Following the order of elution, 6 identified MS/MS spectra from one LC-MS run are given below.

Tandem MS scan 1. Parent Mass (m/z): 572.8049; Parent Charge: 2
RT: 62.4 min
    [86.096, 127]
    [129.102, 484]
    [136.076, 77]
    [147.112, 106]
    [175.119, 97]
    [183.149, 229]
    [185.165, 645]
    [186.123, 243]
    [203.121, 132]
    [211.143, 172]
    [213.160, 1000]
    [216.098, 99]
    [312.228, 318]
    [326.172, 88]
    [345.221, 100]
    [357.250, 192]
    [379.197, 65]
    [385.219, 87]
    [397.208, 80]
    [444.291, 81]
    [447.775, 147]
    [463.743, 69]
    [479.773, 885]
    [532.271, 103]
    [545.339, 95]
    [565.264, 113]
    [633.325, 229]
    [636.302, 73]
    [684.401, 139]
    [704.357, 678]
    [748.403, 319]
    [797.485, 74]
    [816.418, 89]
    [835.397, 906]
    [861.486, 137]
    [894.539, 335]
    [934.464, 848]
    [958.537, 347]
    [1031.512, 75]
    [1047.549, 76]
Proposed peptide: LSQEC[+71.0371]GVPIK
Match confidence: 90%
Annotated peaks:
    [86.096, 127] imm L/I
    [129.102, 484] y(1)-H2O
    [136.076, 77] unknown
    [147.112, 106] y(1)
    [175.119, 97] unknown
    [183.149, 229] unknown
    [185.165, 645] unknown
    [186.123, 243] unknown
    [203.121, 132] unknown
    [211.143, 172] unknown
    [213.160, 1000] unknown
    [216.098, 99] unknown
    [312.228, 318] unknown
    [326.172, 88] unknown
    [345.221, 100] unknown
    [357.250, 192] y(3)
    [379.197, 65] unknown
    [385.219, 87] unknown
    [397.208, 80] unknown
    [444.291, 81] unknown
    [447.775, 147] unknown
    [463.743, 69] y(8)-H2O++
    [479.773, 885] unknown
    [532.271, 103] unknown
    [545.339, 95] unknown
    [565.264, 113] unknown
    [633.325, 229] unknown
    [636.302, 73] unknown
    [684.401, 139] unknown
    [704.357, 678] unknown
    [748.403, 319] unknown
    [797.485, 74] unknown
    [816.418, 89] y(7)
    [835.397, 906] unknown
    [861.486, 137] unknown
    [894.539, 335] unknown
    [934.464, 848] unknown
    [958.537, 347] unknown
    [1031.512, 75] y(9)
    [1047.549, 76] unknown

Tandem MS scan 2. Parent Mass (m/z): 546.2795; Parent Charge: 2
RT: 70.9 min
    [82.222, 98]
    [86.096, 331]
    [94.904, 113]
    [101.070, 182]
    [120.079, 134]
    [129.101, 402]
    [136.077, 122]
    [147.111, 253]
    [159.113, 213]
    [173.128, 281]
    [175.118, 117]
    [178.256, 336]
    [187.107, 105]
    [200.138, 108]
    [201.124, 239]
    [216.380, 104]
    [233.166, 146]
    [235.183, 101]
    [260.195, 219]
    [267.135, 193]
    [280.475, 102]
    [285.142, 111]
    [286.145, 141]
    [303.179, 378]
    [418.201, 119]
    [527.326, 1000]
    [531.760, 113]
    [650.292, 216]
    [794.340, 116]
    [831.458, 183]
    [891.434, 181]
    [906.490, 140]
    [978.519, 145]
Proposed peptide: SLQITMDQR
Match confidence: 98%
Formula: C44H78N14O16S | Share of listed intensity explained: 30% | Cleavages seen: 5 of 8
Annotated peaks:
    [82.222, 98] unknown
    [86.096, 331] imm L/I
    [94.904, 113] unknown
    [101.070, 182] imm Q
    [120.079, 134] unknown
    [129.101, 402] unknown
    [136.077, 122] unknown
    [147.111, 253] unknown
    [159.113, 213] unknown
    [173.128, 281] a(2)
    [175.118, 117] y(1)
    [178.256, 336] unknown
    [187.107, 105] unknown
    [200.138, 108] unknown
    [201.124, 239] b(2)
    [216.380, 104] unknown
    [233.166, 146] unknown
    [235.183, 101] unknown
    [260.195, 219] unknown
    [267.135, 193] unknown
    [280.475, 102] unknown
    [285.142, 111] unknown
    [286.145, 141] unknown
    [303.179, 378] y(2)
    [418.201, 119] y(3)
    [527.326, 1000] unknown
    [531.760, 113] unknown
    [650.292, 216] y(5)
    [794.340, 116] unknown
    [831.458, 183] unknown
    [891.434, 181] y(7)
    [906.490, 140] unknown
    [978.519, 145] unknown

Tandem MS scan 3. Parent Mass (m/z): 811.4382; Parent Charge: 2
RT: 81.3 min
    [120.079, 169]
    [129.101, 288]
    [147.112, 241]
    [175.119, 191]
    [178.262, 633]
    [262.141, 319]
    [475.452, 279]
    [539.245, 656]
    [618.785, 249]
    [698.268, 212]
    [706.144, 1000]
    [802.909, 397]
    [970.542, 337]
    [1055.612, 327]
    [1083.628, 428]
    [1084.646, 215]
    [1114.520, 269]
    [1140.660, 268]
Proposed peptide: RPYQVNVLIGGYDK
Match confidence: 90%
Formula: C74H116N20O21 | Share of listed intensity explained: 39% | Cleavages seen: 5 of 13
Annotated peaks:
    [120.079, 169] unknown
    [129.101, 288] y(1)-H2O
    [147.112, 241] y(1)
    [175.119, 191] unknown
    [178.262, 633] unknown
    [262.141, 319] y(2)
    [475.452, 279] unknown
    [539.245, 656] y(5)
    [618.785, 249] unknown
    [698.268, 212] unknown
    [706.144, 1000] unknown
    [802.909, 397] unknown
    [970.542, 337] b(8)
    [1055.612, 327] unknown
    [1083.628, 428] b(9)
    [1084.646, 215] unknown
    [1114.520, 269] unknown
    [1140.660, 268] b(10)

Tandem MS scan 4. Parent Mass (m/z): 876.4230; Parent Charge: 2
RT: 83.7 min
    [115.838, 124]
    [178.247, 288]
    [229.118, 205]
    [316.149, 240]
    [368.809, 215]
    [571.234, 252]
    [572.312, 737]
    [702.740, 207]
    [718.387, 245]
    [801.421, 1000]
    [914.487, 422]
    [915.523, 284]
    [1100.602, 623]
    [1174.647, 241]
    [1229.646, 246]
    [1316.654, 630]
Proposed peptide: ANSYSEWITQPNVSR
Match confidence: 90%
Formula: C76H114N22O26 | Share of listed intensity explained: 61% | Cleavages seen: 6 of 14
Annotated peaks:
    [115.838, 124] unknown
    [178.247, 288] unknown
    [229.118, 205] unknown
    [316.149, 240] unknown
    [368.809, 215] unknown
    [571.234, 252] unknown
    [572.312, 737] y(5)
    [702.740, 207] unknown
    [718.387, 245] unknown
    [801.421, 1000] y(7)
    [914.487, 422] y(8)
    [915.523, 284] unknown
    [1100.602, 623] y(9)
    [1174.647, 241] unknown
    [1229.646, 246] y(10)
    [1316.654, 630] y(11)

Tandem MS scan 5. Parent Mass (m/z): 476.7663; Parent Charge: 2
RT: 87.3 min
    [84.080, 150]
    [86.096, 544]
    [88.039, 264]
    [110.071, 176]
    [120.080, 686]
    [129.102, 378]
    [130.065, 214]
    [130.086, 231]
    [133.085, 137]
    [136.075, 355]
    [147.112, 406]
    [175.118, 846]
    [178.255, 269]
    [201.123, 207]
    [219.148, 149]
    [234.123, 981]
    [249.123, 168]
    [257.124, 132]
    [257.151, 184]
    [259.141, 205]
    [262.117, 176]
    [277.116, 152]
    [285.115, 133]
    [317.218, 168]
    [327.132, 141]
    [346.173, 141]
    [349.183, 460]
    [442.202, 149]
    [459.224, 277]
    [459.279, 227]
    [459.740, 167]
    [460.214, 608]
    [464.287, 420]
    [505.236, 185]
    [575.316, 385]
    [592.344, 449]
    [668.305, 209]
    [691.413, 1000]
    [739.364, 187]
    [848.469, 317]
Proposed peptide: NFVQFGLK
Match confidence: 99%
Formula: C46H69N11O11 | Share of listed intensity explained: 47% | Cleavages seen: 5 of 7
Annotated peaks:
    [84.080, 150] imm K-NH3
    [86.096, 544] imm L/I
    [88.039, 264] unknown
    [110.071, 176] unknown
    [120.080, 686] imm F
    [129.102, 378] y(1)-H2O
    [130.065, 214] unknown
    [130.086, 231] y(1)-NH3
    [133.085, 137] unknown
    [136.075, 355] unknown
    [147.112, 406] y(1)
    [175.118, 846] unknown
    [178.255, 269] unknown
    [201.123, 207] unknown
    [219.148, 149] unknown
    [234.123, 981] a(2)
    [249.123, 168] unknown
    [257.124, 132] unknown
    [257.151, 184] unknown
    [259.141, 205] unknown
    [262.117, 176] b(2)
    [277.116, 152] unknown
    [285.115, 133] unknown
    [317.218, 168] y(3)
    [327.132, 141] unknown
    [346.173, 141] unknown
    [349.183, 460] unknown
    [442.202, 149] unknown
    [459.224, 277] unknown
    [459.279, 227] unknown
    [459.740, 167] unknown
    [460.214, 608] unknown
    [464.287, 420] y(4)
    [505.236, 185] unknown
    [575.316, 385] y(5)-NH3
    [592.344, 449] y(5)
    [668.305, 209] unknown
    [691.413, 1000] y(6)
    [739.364, 187] unknown
    [848.469, 317] unknown

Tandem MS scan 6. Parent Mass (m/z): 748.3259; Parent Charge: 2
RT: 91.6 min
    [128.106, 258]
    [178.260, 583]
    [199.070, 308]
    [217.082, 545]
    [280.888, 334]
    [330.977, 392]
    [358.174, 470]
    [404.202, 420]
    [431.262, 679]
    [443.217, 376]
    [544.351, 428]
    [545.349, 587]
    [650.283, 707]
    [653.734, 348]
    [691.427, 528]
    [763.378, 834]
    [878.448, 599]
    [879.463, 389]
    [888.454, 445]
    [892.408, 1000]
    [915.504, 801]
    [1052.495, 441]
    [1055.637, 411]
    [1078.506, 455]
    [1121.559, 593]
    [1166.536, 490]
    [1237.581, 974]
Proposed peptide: DTSNWELSDSWR
Match confidence: 90%
Formula: C64H90N18O24 | Share of listed intensity explained: 27% | Cleavages seen: 5 of 11
Annotated peaks:
    [128.106, 258] unknown
    [178.260, 583] unknown
    [199.070, 308] b(2)-H2O
    [217.082, 545] b(2)
    [280.888, 334] unknown
    [330.977, 392] unknown
    [358.174, 470] unknown
    [404.202, 420] unknown
    [431.262, 679] unknown
    [443.217, 376] unknown
    [544.351, 428] unknown
    [545.349, 587] unknown
    [650.283, 707] y(5)
    [653.734, 348] unknown
    [691.427, 528] unknown
    [763.378, 834] y(6)
    [878.448, 599] unknown
    [879.463, 389] unknown
    [888.454, 445] unknown
    [892.408, 1000] y(7)
    [915.504, 801] unknown
    [1052.495, 441] unknown
    [1055.637, 411] unknown
    [1078.506, 455] y(8)
    [1121.559, 593] unknown
    [1166.536, 490] unknown
    [1237.581, 974] unknown

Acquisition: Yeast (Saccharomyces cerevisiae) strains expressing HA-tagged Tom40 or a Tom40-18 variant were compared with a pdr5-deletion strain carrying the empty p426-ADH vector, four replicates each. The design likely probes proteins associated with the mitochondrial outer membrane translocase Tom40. The proteins underwent trypsin digestion. Fragmentation was carried out by HCD.